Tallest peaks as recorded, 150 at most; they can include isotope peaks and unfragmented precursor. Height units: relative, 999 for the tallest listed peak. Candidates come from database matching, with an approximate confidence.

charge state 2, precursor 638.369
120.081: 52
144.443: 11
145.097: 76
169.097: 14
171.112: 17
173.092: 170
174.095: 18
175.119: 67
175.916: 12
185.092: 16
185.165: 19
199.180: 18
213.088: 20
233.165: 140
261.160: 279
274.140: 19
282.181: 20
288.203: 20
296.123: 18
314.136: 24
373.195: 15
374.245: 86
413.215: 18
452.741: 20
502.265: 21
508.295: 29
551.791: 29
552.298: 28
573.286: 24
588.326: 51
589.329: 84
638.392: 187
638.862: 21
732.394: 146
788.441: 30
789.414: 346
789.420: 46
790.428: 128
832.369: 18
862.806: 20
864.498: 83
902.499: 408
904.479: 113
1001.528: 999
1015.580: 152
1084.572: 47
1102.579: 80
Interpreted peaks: 175.119 is y1, 732.394 is y6, 789.414 is y7, 902.499 is y8, 1015.580 is y9, 508.295 is y9^2, 261.160 is b2, 374.245 is b3, 233.165 is a2, 171.112 is internal-LG, 185.092 is internal-PS, 120.081 is immonium F
Leading candidate: IFILGPSHHVR [0.99]
Mods: none | Order not shown by the fragments: I1-F2, P6-V10

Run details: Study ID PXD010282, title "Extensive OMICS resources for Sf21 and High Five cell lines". Organisms in this study: Spodoptera frugiperda and Trichoplusia ni. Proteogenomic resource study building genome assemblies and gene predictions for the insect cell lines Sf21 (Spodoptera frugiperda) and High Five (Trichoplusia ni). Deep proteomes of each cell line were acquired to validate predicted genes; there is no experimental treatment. Conditions of this sample: strain: High Five; material: cells; extract: tryptic peptides, high pH reversed-phase prefractionated; method: MaxQuant Andromeda peak list, HCD FTMS. Proteins were cut into peptides with trypsin. Multiply charged fragments may be listed at their singly charged m/z, since the data were charge-deconvoluted.